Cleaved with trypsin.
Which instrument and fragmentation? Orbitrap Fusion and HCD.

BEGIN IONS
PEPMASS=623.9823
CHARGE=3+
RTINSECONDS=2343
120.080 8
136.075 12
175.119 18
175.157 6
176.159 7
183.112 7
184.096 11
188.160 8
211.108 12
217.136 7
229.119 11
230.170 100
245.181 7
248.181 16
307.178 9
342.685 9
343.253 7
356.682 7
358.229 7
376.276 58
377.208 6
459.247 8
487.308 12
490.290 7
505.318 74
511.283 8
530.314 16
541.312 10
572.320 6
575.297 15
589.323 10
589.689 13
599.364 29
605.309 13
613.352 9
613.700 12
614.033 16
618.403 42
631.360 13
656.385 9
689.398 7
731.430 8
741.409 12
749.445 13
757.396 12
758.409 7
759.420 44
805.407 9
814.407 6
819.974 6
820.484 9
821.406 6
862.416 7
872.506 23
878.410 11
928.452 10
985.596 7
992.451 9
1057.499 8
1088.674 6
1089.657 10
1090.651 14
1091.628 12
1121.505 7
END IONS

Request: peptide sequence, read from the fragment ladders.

In neutral form, the 3+ precursor at m/z 623.9823 has a mass of 1868.925 Da.

y ions, from the C-terminus, starting at water plus a proton (19.018):
y1 376.276: +357.258 = K(+229.16)
y2 505.318: +129.042 = E
y3 618.403: +113.085 = L/I
y4 749.445: +131.042 = M
Going from the last y ion to the whole peptide (MH+): 1120.49 = a stretch that the mass alone does not identify

The b ions, taken from the N-terminus, build up from a proton (1.007):
b1 377.208: +376.201 = M(+15.99) with the terminal +229.16
b2 490.290: +113.082 = L/I
b3 605.309: +115.019 = D
b(n) 878.410: +273.101 = possibly C(+57.02) + L/I, or S + W
b(n) 992.451: +114.041 = N
b(n) 1121.505: +129.054 = E

These steps get as far as [TMT6plex]-M[Oxidation]LD[gap 273.101]NEMLEK[TMT6plex], leaving the gaps open. I and L are not distinguished.

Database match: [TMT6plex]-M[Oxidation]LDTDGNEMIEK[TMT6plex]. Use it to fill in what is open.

TDG weighs 273.096, for the gap of 273.101.
The whole peptide comes to 1868.927 Da, against 1868.925 measured.

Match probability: 0.99
Peak identities:
230.170: intact tag
376.276: y1+
377.208: b1+
487.308: y2-H2O+
490.290: b2+
505.318: y2+
605.309: b3+
618.403: y3+
731.430: y4-H2O+
749.445: y4+
757.396: b5-CH4SO+
821.406: b5+
878.410: b6+
928.452: b7-CH4SO+
992.451: b7+
1057.499: b8-CH4SO+
1121.505: b8+